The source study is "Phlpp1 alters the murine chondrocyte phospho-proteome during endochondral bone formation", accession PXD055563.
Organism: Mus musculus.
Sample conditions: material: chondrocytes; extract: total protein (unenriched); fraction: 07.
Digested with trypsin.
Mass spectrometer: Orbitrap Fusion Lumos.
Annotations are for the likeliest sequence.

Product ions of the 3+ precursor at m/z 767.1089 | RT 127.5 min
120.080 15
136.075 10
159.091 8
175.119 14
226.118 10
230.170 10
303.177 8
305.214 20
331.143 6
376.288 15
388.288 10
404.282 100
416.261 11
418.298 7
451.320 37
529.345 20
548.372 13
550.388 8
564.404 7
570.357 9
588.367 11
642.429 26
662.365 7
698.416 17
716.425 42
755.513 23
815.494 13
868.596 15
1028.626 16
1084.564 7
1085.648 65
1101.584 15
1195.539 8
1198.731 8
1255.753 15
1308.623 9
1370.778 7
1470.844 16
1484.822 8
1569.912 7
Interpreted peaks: 175.12 = y1 +R, 303.18 = y2 +Q, 416.26 = y3 +L, 529.35 = y4 +L, 642.43 = y5 +I, 755.51 = y6 +I, 868.60 = y7 +L, 1028.63 = y8 +C[Carbamidomethyl], 1085.65 = y9 +G, 1198.73 = y10 +L, 1255.75 = y11 +G, 1370.78 = y12 +D, 1484.82 = y13 +N, 404.28 = b1 +[TMTpro]-V, 588.37 = b3 +PS, 716.43 = b4 +Q, 815.49 = b5 +V, 1101.58 = b8 +NDG, 570.36 = b3-H2O, 698.42 = b4-H2O, 1084.56 = b8-NH3, 376.29 = a1, 331.14 = int. LGC[Carbamidomethyl], 305.21 = tag ion
Proposed sequence: [TMTpro]-VPSQVNDGLGC[Carbamidomethyl]LIILLQR - 99%
Residues the ladder does not order: P2-S3